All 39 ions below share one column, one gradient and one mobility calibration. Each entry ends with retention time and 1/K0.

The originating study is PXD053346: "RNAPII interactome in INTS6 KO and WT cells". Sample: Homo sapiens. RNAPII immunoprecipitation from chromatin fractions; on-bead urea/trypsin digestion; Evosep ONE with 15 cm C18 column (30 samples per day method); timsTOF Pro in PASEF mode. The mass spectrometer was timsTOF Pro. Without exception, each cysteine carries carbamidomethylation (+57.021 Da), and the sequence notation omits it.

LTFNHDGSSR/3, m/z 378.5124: 9.6 min, 1/K0 0.706
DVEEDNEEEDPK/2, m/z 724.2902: 8.3 min, 1/K0 0.965
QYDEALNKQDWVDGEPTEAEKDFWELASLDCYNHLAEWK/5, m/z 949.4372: 42.2 min, 1/K0 1.083
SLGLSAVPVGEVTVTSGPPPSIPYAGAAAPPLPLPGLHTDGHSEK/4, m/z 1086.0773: 40.9 min, 1/K0 1.052
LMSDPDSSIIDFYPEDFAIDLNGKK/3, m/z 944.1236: 41.9 min, 1/K0 1.065
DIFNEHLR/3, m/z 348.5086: 20.1 min, 1/K0 0.673
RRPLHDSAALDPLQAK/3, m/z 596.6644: 14.4 min, 1/K0 0.836
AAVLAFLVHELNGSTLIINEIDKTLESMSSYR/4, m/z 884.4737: 43.0 min, 1/K0 1.081
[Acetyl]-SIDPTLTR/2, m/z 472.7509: 13.2 min, 1/K0 0.804
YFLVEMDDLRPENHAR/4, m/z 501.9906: 27.9 min, 1/K0 0.789
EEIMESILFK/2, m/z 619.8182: 35.5 min, 1/K0 0.900
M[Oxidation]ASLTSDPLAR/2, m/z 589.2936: 19.4 min, 1/K0 0.871
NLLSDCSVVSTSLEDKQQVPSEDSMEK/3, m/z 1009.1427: 27.6 min, 1/K0 1.031
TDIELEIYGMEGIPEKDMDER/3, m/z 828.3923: 34.2 min, 1/K0 0.924
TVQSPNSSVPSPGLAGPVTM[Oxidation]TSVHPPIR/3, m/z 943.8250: 25.2 min, 1/K0 0.982
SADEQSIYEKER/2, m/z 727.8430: 10.4 min, 1/K0 0.974
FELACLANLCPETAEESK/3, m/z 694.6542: 36.1 min, 1/K0 0.859
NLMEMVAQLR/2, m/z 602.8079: 37.7 min, 1/K0 0.871
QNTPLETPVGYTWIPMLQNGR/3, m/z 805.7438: 42.0 min, 1/K0 0.971
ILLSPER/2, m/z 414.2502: 17.8 min, 1/K0 0.757
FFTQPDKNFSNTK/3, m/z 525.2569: 16.8 min, 1/K0 0.789
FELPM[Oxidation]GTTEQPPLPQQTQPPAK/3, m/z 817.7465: 27.6 min, 1/K0 0.917
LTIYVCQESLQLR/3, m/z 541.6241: 32.0 min, 1/K0 0.835
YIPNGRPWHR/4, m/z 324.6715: 12.3 min, 1/K0 0.674
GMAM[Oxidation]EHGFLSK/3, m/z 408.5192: 14.5 min, 1/K0 0.738
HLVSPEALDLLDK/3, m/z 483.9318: 30.1 min, 1/K0 0.800
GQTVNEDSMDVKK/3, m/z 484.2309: 9.5 min, 1/K0 0.738
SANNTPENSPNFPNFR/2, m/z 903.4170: 23.2 min, 1/K0 1.040
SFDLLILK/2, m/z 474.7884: 37.4 min, 1/K0 0.817
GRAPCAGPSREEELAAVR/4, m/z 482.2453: 13.2 min, 1/K0 0.818
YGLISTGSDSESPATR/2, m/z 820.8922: 19.4 min, 1/K0 1.007
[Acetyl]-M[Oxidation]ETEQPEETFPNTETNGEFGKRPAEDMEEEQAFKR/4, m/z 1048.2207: 24.0 min, 1/K0 1.021
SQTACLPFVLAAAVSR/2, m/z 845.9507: 41.4 min, 1/K0 1.061
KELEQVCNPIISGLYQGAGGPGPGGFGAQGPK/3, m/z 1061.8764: 32.9 min, 1/K0 1.076
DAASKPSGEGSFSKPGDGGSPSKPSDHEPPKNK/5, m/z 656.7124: 7.9 min, 1/K0 0.919
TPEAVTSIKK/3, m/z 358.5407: 13.1 min, 1/K0 0.669
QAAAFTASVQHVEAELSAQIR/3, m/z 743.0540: 37.4 min, 1/K0 0.973
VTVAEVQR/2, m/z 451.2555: 11.7 min, 1/K0 0.780
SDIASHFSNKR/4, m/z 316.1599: 9.7 min, 1/K0 0.669